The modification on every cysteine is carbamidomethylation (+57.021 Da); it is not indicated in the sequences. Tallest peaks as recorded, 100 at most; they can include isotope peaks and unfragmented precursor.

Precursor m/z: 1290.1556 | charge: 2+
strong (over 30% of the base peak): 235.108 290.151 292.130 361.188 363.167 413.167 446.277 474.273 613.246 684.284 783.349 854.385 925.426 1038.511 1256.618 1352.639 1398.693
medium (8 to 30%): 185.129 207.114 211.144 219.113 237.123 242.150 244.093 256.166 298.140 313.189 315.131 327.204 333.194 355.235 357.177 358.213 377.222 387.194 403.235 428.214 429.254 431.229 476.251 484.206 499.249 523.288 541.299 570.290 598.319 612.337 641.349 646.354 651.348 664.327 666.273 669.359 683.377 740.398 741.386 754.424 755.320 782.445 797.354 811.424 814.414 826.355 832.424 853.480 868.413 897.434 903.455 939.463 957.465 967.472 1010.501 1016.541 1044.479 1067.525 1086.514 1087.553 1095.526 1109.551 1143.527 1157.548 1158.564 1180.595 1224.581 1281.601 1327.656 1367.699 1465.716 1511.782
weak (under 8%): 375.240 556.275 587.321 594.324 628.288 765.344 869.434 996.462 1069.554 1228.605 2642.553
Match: AAFALPAEDAEAVAAIGEGALLGAYAF, probability 90%
Monoisotopic mass: 2578.2955 Da
Precursor error: +0.4 ppm
Intensity explained: 44%
Cleavages seen: 11 of 26
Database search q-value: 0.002
Protein's organism: Streptomyces rimosus
Observed mass: 2578.297 Da
Marked peaks:
219.113 → y(2)-H2O
237.123 → y(2)
242.150 → int(AVA)
244.093 → int(GEG)
256.166 → int(AAI)
290.151 → b(3)
292.130 → int(GAY)
298.140 → int(PAE)
313.189 → int(AVAA)
315.131 → int(GEGA)
333.194 → a(4)
355.235 → int(VAAI)
357.177 → int(IGEG)
361.188 → b(4)
363.167 → int(GAYA)
403.235 → int(AFAL)
413.167 → int(PAED)
429.254 → int(FALP)
446.277 → a(5)
474.273 → b(5)
484.206 → int(PAEDA)
613.246 → int(PAEDAE)
939.463 → b(10)-H2O
957.465 → b(10)
1086.514 → b(11)
1157.548 → b(12)
1256.618 → b(13)
1327.656 → b(14)
1398.693 → b(15)
1511.782 → b(16)

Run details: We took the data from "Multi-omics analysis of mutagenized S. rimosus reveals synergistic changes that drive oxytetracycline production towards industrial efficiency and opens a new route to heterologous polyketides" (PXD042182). The sample is from Streptomyces rimosus subsp. rimosus. Recorded for this sample: material: cells. Protein digestion was performed with trypsin. Spectra were acquired on Q Exactive HF. Fragments with a clear isotope pattern were recalculated as singly charged ions.